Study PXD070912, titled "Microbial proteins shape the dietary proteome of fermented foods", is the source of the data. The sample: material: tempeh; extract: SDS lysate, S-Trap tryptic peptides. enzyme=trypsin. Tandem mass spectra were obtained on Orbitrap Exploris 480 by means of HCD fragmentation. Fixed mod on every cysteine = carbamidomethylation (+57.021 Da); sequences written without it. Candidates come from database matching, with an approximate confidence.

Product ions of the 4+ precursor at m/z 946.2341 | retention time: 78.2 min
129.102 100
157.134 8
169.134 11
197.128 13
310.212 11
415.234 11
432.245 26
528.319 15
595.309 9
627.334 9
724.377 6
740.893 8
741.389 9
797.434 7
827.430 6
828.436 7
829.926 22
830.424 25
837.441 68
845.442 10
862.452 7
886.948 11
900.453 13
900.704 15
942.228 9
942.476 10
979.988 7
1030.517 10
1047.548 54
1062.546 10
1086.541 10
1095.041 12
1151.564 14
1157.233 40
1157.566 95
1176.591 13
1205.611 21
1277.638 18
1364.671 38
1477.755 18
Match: ALKPDNRIESEGGLIETWNPNNKPFQCAGVALSR [very likely, 90%]
Mods: only the fixed ones
Formula: C164H261N49O52S
Monoisotopic mass: 3780.9006 Da
Error: +1.8 ppm
Intensity explained: 48%
Cleavages seen: 11 of 33
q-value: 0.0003
Residues the ladder does not order: A1-K3, P4-D5, N6-E11, G12-L14, P20-N21, N22-K23, P24-R34
Peaks accounted for:
129.102 100 unknown
157.134 8 a2
169.134 11 unknown
197.128 13 b4-NH3++
310.212 11 unknown
415.234 11 unknown
432.245 26 unknown
528.319 15 y5-NH3
595.309 9 unknown
627.334 9 b11++
724.377 6 y13++
740.893 8 b14++
741.389 9 b14++ isotope
797.434 7 b15++
827.430 6 unknown
828.436 7 unknown
829.926 22 y15++
830.424 25 y15++ isotope
837.441 68 unknown
845.442 10 unknown
862.452 7 unknown
886.948 11 y16++
900.453 13 unknown
900.704 15 unknown
942.228 9 unknown
942.476 10 unknown
979.988 7 y17++
1030.517 10 y18++
1047.548 54 unknown
1062.546 10 b19++
1086.541 10 y29+++
1095.041 12 y19++
1151.564 14 y20++
1157.233 40 y31+++
1157.566 95 y31+++ isotope
1176.591 13 unknown
1205.611 21 y11
1277.638 18 unknown
1364.671 38 y25-NH3++
1477.755 18 unknown